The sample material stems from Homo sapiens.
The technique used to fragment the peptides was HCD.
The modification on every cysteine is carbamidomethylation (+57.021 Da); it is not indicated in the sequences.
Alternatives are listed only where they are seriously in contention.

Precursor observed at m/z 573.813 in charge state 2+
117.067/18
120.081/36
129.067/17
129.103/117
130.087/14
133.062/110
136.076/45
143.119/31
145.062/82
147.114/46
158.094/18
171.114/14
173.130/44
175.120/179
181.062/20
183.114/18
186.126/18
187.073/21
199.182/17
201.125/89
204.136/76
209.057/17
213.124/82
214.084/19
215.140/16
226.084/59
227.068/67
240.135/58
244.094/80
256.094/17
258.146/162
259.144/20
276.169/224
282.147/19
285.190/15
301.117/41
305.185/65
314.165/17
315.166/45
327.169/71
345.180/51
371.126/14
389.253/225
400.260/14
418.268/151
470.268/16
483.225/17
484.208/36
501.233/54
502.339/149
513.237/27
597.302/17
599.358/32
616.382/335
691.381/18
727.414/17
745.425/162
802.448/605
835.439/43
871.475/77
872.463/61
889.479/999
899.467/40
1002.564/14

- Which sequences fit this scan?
  SGLSGENLITR (confident, 99%)

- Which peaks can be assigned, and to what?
  117.07 = a2; 143.12 = internal GL-CO; 145.06 = b2; 158.09 = y1-NH3; 171.11 = internal GL; 173.13 = internal LS-CO; 175.12 = y1; 183.11 = internal LS-H2O; 187.07 = internal GE; 201.13 = internal LS; 215.14 = internal IT; 226.08 = internal EN-H2O; 240.14 = b3-H2O; 244.09 = internal EN; 258.15 = b3; 259.14 = y2-NH3; 276.17 = y2; 301.12 = internal GEN; 315.17 = internal GLSG; 327.17 = b4-H2O; 345.18 = b4; 389.25 = y3; 502.34 = y4; 513.24 = b6-H2O; 599.36 = y5-NH3; 616.38 = y5; 727.41 = y6-H2O; 745.43 = y6; 802.45 = y7; 871.48 = y8-H2O; 889.48 = y8; 1002.56 = y9

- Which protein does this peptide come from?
  HBS1-like protein (HBS1L, Q9Y450), residues 445 to 455.

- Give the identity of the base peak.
  The annotation at m/z 889.479 is y8, which stands for the last 8 residues (SGENLITR), charge 1+.